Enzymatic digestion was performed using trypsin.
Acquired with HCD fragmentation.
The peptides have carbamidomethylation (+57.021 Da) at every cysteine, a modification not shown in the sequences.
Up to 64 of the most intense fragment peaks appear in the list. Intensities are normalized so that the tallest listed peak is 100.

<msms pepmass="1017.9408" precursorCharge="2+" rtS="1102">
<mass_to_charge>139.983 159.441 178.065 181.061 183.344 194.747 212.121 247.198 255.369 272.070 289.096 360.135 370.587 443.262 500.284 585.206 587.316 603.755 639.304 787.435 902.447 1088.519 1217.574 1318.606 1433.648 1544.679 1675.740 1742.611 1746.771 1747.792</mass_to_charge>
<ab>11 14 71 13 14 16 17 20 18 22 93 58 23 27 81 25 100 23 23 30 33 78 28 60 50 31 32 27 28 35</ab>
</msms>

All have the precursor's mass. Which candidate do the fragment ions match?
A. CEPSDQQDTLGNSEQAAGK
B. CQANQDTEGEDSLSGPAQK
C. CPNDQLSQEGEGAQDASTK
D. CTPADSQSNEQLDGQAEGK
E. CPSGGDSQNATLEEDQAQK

B, CQANQDTEGEDSLSGPAQK.

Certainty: near certain
What each peak is: y4 = 443.262, y5 = 500.284, y6 = 587.316, y8 = 787.435, y9 = 902.447, y11 = 1088.519, y12 = 1217.574, y13 = 1318.606, y14 = 1433.648, y16 = 1675.740, y17 = 1746.771, b2 = 289.096, b3 = 360.135, y15-NH3 = 1544.679, b2-NH3 = 272.070, b5-NH3 = 585.206